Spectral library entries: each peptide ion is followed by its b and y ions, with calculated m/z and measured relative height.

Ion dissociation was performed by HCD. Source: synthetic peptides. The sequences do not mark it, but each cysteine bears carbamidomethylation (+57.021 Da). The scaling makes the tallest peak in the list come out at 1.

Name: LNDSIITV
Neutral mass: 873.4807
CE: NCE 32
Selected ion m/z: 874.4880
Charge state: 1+
219.13; I=0.12 [y(2)]
228.13; I=0.33 [b(2)]
332.22; I=0.03 [y(3)]
343.16; I=0.48 [b(3)]
430.19; I=1.00 [b(4)]
445.30; I=0.02 [y(4)]
543.28; I=0.48 [b(5)]
656.36; I=0.06 [b(6)]
757.41; I=0.05 [b(7)]

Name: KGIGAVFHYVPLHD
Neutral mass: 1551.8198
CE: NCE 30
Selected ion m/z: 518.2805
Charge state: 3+
186.12; I=0.05 [b(2)]
271.10; I=0.92 [y(2)]
299.21; I=0.07 [b(3)]
384.19; I=0.07 [y(3)]
405.73; I=0.63 [b(8)^2+]
427.27; I=0.07 [b(5)]
440.72; I=0.29 [y(7)^2+]
481.24; I=1.00 [y(4)]
487.27; I=0.44 [b(9)^2+]
514.25; I=0.12 [y(8)^2+]
526.33; I=0.15 [b(6)]
536.80; I=0.54 [b(10)^2+]
563.79; I=0.05 [y(9)^2+]
580.31; I=0.34 [y(5)]
585.33; I=0.22 [b(11)^2+]
599.31; I=0.05 [y(10)^2+]
627.82; I=0.22 [y(11)^2+]
641.87; I=0.25 [b(12)^2+]
673.40; I=0.39 [b(7)]
684.36; I=0.12 [y(12)^2+]
712.87; I=0.51 [y(13)^2+]
743.37; I=0.29 [y(6)]
810.46; I=0.14 [b(8)]
880.43; I=0.12 [y(7)]
973.53; I=0.02 [b(9)]
1027.50; I=0.07 [y(8)]
1072.59; I=0.07 [b(10)]

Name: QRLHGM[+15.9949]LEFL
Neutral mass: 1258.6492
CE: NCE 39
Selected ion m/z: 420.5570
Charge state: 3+
132.10; I=0.36 [y(1)]
268.16; I=0.22 [b(4)^2+]
279.17; I=0.04 [y(2)]
285.17; I=0.09 [b(2)]
296.67; I=1.00 [b(5)^2+]
370.19; I=0.89 [b(6)^2+]
398.25; I=0.06 [b(3)]
426.73; I=0.07 [b(7)^2+]
491.25; I=0.02 [b(8)^2+]
535.31; I=0.16 [b(4)]
592.33; I=0.19 [b(5)]
739.37; I=0.12 [b(6)]
852.45; I=0.01 [b(7)]

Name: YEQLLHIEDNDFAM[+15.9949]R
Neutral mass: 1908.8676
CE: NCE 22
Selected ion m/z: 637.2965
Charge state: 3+
270.63; I=0.04 [y(4)^2+]
293.11; I=0.35 [b(2)]
392.70; I=0.02 [b(6)^2+]
393.19; I=0.09 [y(3)]
421.17; I=0.11 [b(3)]
449.25; I=0.02 [b(7)^2+]
513.77; I=0.05 [b(8)^2+]
534.26; I=0.04 [b(4)]
540.26; I=0.11 [y(4)]
563.75; I=0.04 [y(9)^2+]
571.28; I=0.04 [b(9)^2+]
628.30; I=0.04 [b(10)^2+]
632.27; I=0.18 [y(10)^2+]
655.29; I=0.05 [y(5)]
685.81; I=0.11 [b(11)^2+]
688.82; I=0.18 [y(11)^2+]
745.36; I=0.31 [y(12)^2+]
769.33; I=0.04 [y(6)]
784.40; I=0.04 [b(6)]
809.39; I=1.00 [y(13)^2+]
873.91; I=0.35 [y(14)^2+]
884.36; I=0.07 [y(7)]
1013.40; I=0.07 [y(8)]
1026.53; I=0.02 [b(8)]
1126.48; I=0.04 [y(9)]
1141.55; I=0.02 [b(9)]
1370.62; I=0.02 [b(11)]

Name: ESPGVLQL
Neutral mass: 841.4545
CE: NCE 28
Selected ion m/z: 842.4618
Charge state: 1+
260.16; I=0.06 [y(2)]
371.16; I=0.03 [b(4)]
373.24; I=0.11 [y(3)]
470.22; I=0.15 [b(5)]
583.31; I=0.15 [b(6)]
626.39; I=1.00 [y(6)]
711.37; I=0.11 [b(7)]

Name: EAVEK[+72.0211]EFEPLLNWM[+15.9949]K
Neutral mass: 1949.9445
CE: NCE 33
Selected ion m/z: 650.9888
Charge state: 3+
147.11; I=0.17 [y(1)]
201.09; I=0.29 [b(2)]
294.15; I=0.27 [y(2)]
300.16; I=0.12 [b(3)]
315.16; I=0.02 [b(5)^2+]
429.20; I=0.09 [b(4)]
459.25; I=0.51 [y(7)^2+]
480.23; I=0.26 [y(3)]
594.27; I=0.43 [y(4)]
629.31; I=0.22 [b(5)]
707.35; I=0.64 [y(5)]
758.36; I=0.34 [b(6)]
820.44; I=0.27 [y(6)]
905.43; I=0.06 [b(7)]
917.49; I=1.00 [y(7)]
1034.47; I=0.10 [b(8)]
1046.53; I=0.07 [y(8)]

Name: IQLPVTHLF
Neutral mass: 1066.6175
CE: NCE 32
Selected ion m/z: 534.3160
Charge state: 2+
166.09; I=0.04 [y(1)]
242.15; I=1.00 [b(2)]
279.17; I=0.02 [y(2)]
355.23; I=0.11 [b(3)]
357.20; I=0.11 [y(6)^2+]
395.23; I=0.02 [b(7)^2+]
413.74; I=0.02 [y(7)^2+]
416.23; I=0.17 [y(3)]
517.28; I=0.14 [y(4)]
616.35; I=0.03 [y(5)]
713.40; I=0.60 [y(6)]
789.46; I=0.02 [b(7)]
826.48; I=0.35 [y(7)]
954.54; I=0.02 [y(8)]

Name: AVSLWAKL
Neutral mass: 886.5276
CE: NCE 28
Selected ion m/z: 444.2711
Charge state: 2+
132.10; I=0.06 [y(1)]
171.11; I=0.60 [b(2)]
258.14; I=0.12 [b(3)]
260.20; I=0.36 [y(2)]
315.70; I=0.02 [y(5)^2+]
331.23; I=0.24 [y(3)]
517.31; I=0.44 [y(4)]
557.31; I=0.02 [b(5)]
628.35; I=0.02 [b(6)]
630.40; I=0.12 [y(5)]
717.43; I=1.00 [y(6)]
816.50; I=0.03 [y(7)]

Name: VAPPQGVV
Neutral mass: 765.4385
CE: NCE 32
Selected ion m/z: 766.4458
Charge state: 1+
499.29; I=0.11 [y(5)]
550.30; I=0.01 [b(6)]
596.34; I=1.00 [y(6)]
649.37; I=0.03 [b(7)]
667.38; I=0.01 [y(7)]